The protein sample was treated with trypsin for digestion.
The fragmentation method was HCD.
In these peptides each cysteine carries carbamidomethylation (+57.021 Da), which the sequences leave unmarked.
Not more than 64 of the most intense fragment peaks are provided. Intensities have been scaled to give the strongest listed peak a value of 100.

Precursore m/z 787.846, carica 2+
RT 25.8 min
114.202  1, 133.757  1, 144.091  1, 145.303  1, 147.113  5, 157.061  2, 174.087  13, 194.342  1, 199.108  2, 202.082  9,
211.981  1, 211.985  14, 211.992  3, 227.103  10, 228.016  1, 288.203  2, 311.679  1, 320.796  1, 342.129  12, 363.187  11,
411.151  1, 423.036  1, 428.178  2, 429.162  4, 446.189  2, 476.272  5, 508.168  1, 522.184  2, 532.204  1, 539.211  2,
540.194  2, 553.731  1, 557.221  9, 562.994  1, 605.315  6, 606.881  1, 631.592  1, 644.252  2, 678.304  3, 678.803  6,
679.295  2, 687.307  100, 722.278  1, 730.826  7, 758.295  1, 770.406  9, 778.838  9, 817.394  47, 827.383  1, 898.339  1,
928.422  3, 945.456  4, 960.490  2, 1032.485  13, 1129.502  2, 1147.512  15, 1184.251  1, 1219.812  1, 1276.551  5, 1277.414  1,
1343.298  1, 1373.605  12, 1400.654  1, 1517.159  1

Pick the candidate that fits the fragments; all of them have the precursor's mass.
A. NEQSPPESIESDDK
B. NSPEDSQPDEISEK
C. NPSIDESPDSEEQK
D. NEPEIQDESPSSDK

Chosen: B (NSPEDSQPDEISEK). Series b and y, matched ions: 2 for A, 15 for B, 3 for C and 2 for D.

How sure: 0.99
Ion assignments:
m/z 147.113: y1
m/z 174.087: a2
m/z 199.108: PE-CO internal
m/z 202.082: b2
m/z 227.103: PE internal
m/z 342.129: PED internal
m/z 363.187: y3
m/z 411.151: b4-NH3
m/z 428.178: b4
m/z 429.162: SPED internal
m/z 476.272: y4
m/z 557.221: PEDSQ internal
m/z 605.315: y5
m/z 678.304: y12-H2O²⁺
m/z 687.307: y12²⁺
m/z 730.826: y13²⁺
m/z 758.295: b7
m/z 778.838: p-H2O²⁺
m/z 817.394: y7
m/z 928.422: y8-NH3
m/z 945.456: y8
m/z 1032.485: y9
m/z 1129.502: y10-H2O
m/z 1147.512: y10
m/z 1276.551: y11
m/z 1373.605: y12